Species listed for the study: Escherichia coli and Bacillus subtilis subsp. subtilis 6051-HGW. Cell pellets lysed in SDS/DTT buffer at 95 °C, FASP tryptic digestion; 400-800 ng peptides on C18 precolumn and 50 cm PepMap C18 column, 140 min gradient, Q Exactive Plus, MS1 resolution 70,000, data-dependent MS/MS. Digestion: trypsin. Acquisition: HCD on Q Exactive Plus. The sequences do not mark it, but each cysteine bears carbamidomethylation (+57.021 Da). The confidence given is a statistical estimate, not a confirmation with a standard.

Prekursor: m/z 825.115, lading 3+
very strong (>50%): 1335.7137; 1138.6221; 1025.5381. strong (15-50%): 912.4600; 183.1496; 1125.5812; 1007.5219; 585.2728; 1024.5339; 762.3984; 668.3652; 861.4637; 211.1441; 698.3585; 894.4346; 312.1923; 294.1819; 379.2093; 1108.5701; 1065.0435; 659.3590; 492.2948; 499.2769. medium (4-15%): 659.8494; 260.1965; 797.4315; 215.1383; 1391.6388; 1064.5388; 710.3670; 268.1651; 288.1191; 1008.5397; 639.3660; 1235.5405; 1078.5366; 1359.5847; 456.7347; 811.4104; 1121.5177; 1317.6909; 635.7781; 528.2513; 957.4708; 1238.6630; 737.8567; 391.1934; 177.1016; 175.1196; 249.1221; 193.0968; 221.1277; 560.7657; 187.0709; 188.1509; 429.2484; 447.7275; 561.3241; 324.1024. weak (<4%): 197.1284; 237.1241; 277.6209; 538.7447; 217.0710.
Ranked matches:
1. LQHIFGDTIIPLTYVNSTAEIK | confident
Modifications: none | Molecular formula: C114H181N27O34 | Intensity explained: 72% | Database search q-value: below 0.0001 | Protein: Quinolinate synthase (nadA, Q9KWZ1) | Residues: 128-149 | Taxon: Bacillus subtilis | Neutral mass: 2472.323 Da | Stretches of unproven order: L1-H3, G6-D7, N16-S17, A19-E20, I21-K22
Peaks accounted for: y12+ at 1335.7137, b10+ at 1138.6221, b9+ at 1025.5381, b8+ at 912.4600, IP-CO internal at 183.1496, y10+ at 1125.5812, b18++ at 1007.5219, y9+ at 1024.5339, y7+ at 762.3984, y12++ at 668.3652, y8+ at 861.4637, IP internal at 211.1441, b8-H2O+ at 894.4346, PLT internal at 312.1923, PLT-H2O internal at 294.1819, b3+ at 379.2093, y12-H2O++ at 659.3590, b4+ at 492.2948, y12-NH3++ at 659.8494, y2+ at 260.1965, TI internal at 215.1383, b5+ at 639.3660, b8++ at 456.7347, b7+ at 811.4104, y12-H2O+ at 1317.6909, y11+ at 1238.6630, b8-H2O++ at 447.7275, y5+ at 561.3241, TI-H2O internal at 197.1284